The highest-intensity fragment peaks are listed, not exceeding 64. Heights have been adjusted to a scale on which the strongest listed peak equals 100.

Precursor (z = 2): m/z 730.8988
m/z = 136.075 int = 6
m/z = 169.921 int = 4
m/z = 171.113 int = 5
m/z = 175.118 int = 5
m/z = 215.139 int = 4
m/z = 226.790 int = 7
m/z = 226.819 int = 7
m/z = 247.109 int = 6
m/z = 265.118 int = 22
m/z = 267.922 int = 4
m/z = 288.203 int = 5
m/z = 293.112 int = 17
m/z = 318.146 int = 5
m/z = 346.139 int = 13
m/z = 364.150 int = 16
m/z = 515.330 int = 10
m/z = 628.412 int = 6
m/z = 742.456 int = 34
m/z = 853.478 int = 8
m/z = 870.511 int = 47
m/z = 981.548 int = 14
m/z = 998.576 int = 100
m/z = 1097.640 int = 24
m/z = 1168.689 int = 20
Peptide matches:
#1 EYAVQQNINILR - 99%
PTMs: none
Calculated monoisotopic mass: 1459.7783 Da
Observed mass: 1459.783 Da
Residues whose order the peaks leave open: E1-Y2, N9-I10
What each peak is: 136.075 (Imm-Y), 171.113 (int(AV)), 175.118 (y1), 265.118 (a2), 288.203 (y2), 293.112 (b2), 346.139 (b3-H2O), 364.150 (b3), 515.330 (y4), 628.412 (y5), 742.456 (y6), 853.478 (y7-NH3), 870.511 (y7), 981.548 (y8-NH3), 998.576 (y8), 1097.640 (y9), 1168.689 (y10)

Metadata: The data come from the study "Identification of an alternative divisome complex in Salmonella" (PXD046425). Sample organism: Salmonella enterica subsp. enterica serovar Typhimurium str. SL1344. enzyme=trypsin. Spectra were acquired on Orbitrap Exploris 240.